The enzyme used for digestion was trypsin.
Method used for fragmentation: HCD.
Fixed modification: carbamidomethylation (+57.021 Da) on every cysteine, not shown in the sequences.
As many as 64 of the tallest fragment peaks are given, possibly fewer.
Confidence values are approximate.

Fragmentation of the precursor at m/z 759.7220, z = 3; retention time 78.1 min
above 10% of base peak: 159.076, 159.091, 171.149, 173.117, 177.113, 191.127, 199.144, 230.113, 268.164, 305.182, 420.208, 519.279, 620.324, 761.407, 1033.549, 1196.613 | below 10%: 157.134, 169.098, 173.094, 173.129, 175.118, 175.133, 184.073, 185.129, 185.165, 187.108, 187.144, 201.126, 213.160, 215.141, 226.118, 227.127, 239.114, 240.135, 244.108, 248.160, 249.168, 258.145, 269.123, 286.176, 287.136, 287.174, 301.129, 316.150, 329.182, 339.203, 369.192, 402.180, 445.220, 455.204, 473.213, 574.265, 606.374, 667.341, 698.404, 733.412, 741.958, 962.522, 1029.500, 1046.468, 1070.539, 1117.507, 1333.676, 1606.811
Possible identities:
1. VVSAAGWTATHYATQLTVDGTK (high, 98%)
Modified residues: none
Molecular formula: C101H157N27O33
Matched intensity: 67%
Bond coverage: 13 of 21
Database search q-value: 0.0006
Precursor neutral mass: 2276.144 Da
Stretches of unproven order: A4-W7, T8-T10, T14-Q15, T21-K22
Identified fragments: 159.076 (internal SA); 159.091 (imm W); 169.098 (internal VS-H2O); 171.149 (a2); 173.094 (internal TA); 187.108 (internal VS); 199.144 (b2); 230.113 (internal TQ); 239.114 (internal TH); 240.135 (internal VSA-H2O); 244.108 (internal GW); 248.160 (y2); 258.145 (internal VSA); 268.164 (b3-H2O); 286.176 (b3); 287.136 (internal SAAG); 287.174 (y3-H2O); 301.129 (internal HY); 305.182 (y3); 316.150 (internal TVD); 329.182 (internal VSAA); 339.203 (b4-H2O); 402.180 (internal THY); 420.208 (y4); 473.213 (internal ATHY); 519.279 (y5); 620.324 (y6); 667.341 (y12++); 733.412 (y7); 962.522 (y9); 1033.549 (y10); 1196.613 (y11); 1333.676 (y12); 1606.811 (y15)